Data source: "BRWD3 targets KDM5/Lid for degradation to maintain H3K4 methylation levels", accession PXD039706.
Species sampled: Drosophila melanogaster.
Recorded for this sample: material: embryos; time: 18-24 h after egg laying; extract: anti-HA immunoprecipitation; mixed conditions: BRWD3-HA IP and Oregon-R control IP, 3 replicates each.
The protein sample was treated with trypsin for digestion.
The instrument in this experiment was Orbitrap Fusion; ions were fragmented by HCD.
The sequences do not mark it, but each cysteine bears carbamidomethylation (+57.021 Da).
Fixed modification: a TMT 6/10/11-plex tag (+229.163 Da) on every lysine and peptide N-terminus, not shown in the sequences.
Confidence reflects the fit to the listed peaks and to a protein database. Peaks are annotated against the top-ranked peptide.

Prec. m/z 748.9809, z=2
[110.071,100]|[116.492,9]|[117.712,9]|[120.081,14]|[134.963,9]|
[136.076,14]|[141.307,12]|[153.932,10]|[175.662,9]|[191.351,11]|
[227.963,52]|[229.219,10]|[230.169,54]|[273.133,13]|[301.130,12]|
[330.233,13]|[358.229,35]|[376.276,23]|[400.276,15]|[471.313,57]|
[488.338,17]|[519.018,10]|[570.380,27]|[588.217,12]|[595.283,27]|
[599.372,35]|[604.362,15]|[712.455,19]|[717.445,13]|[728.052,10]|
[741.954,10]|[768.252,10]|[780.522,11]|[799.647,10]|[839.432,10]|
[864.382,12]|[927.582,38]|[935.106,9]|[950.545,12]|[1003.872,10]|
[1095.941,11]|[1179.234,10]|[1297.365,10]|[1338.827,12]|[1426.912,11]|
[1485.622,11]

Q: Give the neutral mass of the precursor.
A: The expression (m/z − 1.00728) × 2 evaluates to 1495.947 Da.

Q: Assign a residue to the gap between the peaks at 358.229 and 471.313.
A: The spacing comes out at 113.084. That corresponds to leucine or isoleucine (L/I), residue mass 113.084.

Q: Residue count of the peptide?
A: Residue count: 9.

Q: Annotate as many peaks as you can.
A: y1 +K 376.276, y3 +NN 604.362, y4 +L 717.445, y6 +PL 927.582, b1 +Q 358.229, b2 +I 471.313, b3 +V 570.380, b5 +PL 780.522, a1 330.233, cleaved tag 230.169

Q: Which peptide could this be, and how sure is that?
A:
  QIVPLLNNK, 99%

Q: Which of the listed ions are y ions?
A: y1, y3, y4 and y6.